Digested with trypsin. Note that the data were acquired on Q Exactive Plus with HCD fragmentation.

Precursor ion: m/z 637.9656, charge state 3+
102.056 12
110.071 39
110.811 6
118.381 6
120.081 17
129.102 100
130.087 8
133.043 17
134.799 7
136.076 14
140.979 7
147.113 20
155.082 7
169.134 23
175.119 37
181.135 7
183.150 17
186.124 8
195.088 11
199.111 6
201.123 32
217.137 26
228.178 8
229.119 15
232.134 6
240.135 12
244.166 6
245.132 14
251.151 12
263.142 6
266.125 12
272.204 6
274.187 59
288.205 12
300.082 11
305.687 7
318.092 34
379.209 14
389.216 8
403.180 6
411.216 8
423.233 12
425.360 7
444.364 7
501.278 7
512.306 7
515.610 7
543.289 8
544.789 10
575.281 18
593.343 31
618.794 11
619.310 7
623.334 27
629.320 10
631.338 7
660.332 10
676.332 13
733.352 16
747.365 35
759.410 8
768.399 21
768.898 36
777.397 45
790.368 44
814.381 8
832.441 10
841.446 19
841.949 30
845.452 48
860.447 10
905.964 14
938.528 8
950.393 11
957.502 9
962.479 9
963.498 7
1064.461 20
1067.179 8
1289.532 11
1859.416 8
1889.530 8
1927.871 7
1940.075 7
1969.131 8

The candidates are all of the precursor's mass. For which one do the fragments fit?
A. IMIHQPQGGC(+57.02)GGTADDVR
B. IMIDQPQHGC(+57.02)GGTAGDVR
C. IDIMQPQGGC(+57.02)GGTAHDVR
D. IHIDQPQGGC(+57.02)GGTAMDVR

A, IMIHQPQGGC(+57.02)GGTADDVR.

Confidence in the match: 0.99
Peak annotations:
imm H 110.071
imm C(cam) 133.043
y1 175.119
a2 217.137
b2 245.132
y2 274.187
internal IHQ 379.209
y3 389.216
y5 575.281
b12++ 618.794
b5 623.334
y6 676.332
y7 733.352
y8 790.368
y9 950.393
b9 962.479
y11 1064.461
y13 1289.532